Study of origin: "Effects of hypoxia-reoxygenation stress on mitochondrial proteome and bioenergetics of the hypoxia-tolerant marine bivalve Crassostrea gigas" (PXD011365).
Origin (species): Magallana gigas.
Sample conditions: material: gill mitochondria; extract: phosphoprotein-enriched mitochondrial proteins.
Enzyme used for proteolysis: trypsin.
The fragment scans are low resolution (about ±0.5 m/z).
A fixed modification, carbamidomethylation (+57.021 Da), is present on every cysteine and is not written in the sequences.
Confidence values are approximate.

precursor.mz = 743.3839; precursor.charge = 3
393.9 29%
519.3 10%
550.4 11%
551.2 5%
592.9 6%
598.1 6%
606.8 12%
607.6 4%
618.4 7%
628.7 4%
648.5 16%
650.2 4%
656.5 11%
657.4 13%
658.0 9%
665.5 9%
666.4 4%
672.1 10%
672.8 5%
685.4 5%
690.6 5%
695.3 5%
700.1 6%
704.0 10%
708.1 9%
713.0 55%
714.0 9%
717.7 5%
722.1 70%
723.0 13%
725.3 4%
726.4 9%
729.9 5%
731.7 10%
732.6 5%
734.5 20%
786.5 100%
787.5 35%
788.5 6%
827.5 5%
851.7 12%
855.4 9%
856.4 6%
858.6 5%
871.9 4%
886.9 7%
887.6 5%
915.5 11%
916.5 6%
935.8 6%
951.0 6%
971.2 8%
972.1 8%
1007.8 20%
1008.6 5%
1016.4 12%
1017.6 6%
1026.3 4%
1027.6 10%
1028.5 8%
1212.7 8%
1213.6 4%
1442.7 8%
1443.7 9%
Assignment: TILQAGDREDITEPAVCALR
Certainty: 99%
Calculated monoisotopic mass: 2227.1267 Da | Precursor error: +1.4 ppm | Backbone bonds with an ion: 13 of 19 | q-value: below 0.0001 | Order taken from the database: T1-I2, G6-D10, P14-A15
Peak identities:
* 786.5 = y7
* 722.1 = b13(2+)
* 713.0 = b13-18(2+)
* 787.5 = y7 M+1
* 393.9 = y7(2+)
* 1007.8 = y18(2+)
* 648.5 = b12-18(2+)
* 657.4 = b12(2+)
* 606.8 = b11(2+)
* 1016.4 = y9
* 851.7 = y15(2+)
* 550.4 = b10(2+)
* 915.5 = y8
* 672.1 = y18(3+)
* 1027.6 = b19(2+)
* 519.3 = y4
* 1443.7 = b13 M+1
* 855.4 = b8 or b16(2+)
* 971.2 = b18(2+)
* 1442.7 = b13
* 1212.7 = b11
* 618.4 = y5
* 886.9 = y16(2+)
* 916.5 = y8 M+1
* 951.0 = y17(2+)
* 1017.6 = y9 M+1
* 935.8 = b17(2+)
* 827.5 = a8
* 1213.6 = b11 M+1